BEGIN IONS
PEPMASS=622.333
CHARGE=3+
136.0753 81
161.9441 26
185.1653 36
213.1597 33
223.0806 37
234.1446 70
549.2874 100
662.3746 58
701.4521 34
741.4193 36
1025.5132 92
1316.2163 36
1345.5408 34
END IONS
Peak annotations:
185.1653	a2
213.1597	b2
234.1446	y2
549.2874	y5
662.3746	y6
741.4193	b7
1025.5132	y9
Candidate sequences:
1) VLSDVQVVSEFISLDSK (0.90)
Modified residues: none | Intensity explained: 63% | From protein: DNA polymerase sliding clamp (pcn, A0A060HU81) | Species: Nitrososphaera viennensis | Order taken from the database: V1-L2, S3-V7, S9-F11, S13-D15, S16-K17

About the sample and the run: The sample was prepared from Nitrososphaera viennensis EN76. Recorded for this sample: strain: EN76; material: cells; treatment: copper limitation (TETA chelator); time: 13 days; extract: TRIzol protein extract. The proteins had been digested by trypsin. The mass spectrometer was Q Exactive Plus. Processing: isotope clusters collapsed and converted to charge 1; other peaks left as measured.